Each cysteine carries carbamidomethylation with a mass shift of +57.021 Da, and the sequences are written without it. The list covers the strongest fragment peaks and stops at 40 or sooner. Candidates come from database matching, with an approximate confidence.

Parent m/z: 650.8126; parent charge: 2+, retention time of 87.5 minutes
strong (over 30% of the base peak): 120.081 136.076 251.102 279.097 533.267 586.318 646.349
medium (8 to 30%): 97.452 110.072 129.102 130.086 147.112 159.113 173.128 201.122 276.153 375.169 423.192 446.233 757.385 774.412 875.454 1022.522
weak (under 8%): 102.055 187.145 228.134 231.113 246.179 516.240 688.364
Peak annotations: 251.102 = a2, 120.081 = imm F, 279.097 = b2, 533.267 = y5, 646.349 = y6, 136.076 = imm Y, 129.102 = y1-H2O, 875.454 = y8, 147.112 = y1, 446.233 = y4, 1022.522 = y9, 130.086 = y1-NH3, 774.412 = y7, 757.385 = y7-NH3, 201.122 = y2-NH3, 516.240 = y5-NH3
Call: DYFTQLSNNAK (very high)
PTMs: none
Formula: C57H85N15O20
Intensity explained: 69%
Bonds covered: 7 of 10
Order taken from the database: D1-Y2, N8-A10

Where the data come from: The proteins underwent trypsin digestion. Spectrometer: Q Exactive Plus.